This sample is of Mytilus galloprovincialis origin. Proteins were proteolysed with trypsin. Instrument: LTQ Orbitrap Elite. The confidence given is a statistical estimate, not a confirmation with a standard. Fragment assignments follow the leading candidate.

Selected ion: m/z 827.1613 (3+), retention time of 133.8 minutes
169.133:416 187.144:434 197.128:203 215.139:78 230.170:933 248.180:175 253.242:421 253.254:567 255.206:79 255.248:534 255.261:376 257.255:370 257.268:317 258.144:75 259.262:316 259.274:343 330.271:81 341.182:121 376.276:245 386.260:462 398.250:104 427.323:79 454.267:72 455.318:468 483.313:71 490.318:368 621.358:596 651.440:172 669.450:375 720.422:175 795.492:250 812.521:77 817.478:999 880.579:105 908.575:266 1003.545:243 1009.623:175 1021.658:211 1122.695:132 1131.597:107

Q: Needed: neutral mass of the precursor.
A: 2478.462 Da, found by subtracting 1.00728 from the m/z and multiplying the difference by 3.

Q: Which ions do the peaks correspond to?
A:
187.144 → a2
197.128 → b2-H2O
215.139 → b2
230.170 → cleaved tag
258.144 → int SGI
341.182 → int PVSG
376.276 → y1
454.267 → int PVSGI
490.318 → y2
621.358 → y3
651.440 → b4-H2O
669.450 → b4
720.422 → y4
795.492 → int PK(tmt)PVSG
817.478 → y5
1003.545 → y7
1009.623 → b8
1131.597 → y8

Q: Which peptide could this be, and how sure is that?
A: TLPK(tmt)PVSGILLQGEPVMNK(tmt) (prob. 99%)

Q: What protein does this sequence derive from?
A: Saposin (MGAL_10B011361, A0A8B6D0W8), residues 670 to 688.

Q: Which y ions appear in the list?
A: y1, y2, y3, y4, y5, y7 and y8.

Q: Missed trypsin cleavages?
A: No site was missed.